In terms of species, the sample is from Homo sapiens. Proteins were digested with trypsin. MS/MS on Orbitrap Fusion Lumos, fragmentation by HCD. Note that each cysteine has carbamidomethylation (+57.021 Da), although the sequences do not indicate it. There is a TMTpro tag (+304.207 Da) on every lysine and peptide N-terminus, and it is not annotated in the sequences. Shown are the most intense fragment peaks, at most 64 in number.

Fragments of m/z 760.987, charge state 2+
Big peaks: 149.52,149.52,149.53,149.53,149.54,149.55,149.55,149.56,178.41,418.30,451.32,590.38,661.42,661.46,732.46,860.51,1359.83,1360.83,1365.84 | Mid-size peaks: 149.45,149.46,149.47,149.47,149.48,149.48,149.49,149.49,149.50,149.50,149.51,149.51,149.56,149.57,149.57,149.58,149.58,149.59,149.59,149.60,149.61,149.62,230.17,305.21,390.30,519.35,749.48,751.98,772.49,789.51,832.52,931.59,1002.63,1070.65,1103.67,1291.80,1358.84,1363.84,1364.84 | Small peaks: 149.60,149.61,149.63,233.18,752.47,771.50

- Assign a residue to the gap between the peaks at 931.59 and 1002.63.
  The distance between the peaks is 71.04, which fits the residue mass of alanine (A), 71.04.

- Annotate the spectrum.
  305.21: intact tag, 390.30: a1, 418.30: b1, 451.32: y1, 519.35: b2, 590.38: b3, 661.42: b4, 661.46: y3, 732.46: b5, 751.98: precursor-H2O++, 752.47: precursor-NH3++, 771.50: y4-H2O, 772.49: y4-NH3, 789.51: y4, 832.52: a6, 860.51: b6, 931.59: y6, 1002.63: y7, 1070.65: b8, 1103.67: y8

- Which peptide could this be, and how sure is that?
  LTAAAQPLK [0.99]

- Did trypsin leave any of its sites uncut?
  No missed cleavages.

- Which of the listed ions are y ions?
  y1, y3, y4, y6, y7 and y8.

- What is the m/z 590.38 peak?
  The ion at m/z 590.38 is b3, corresponding to the first 3 residues (LTA), charge 1+.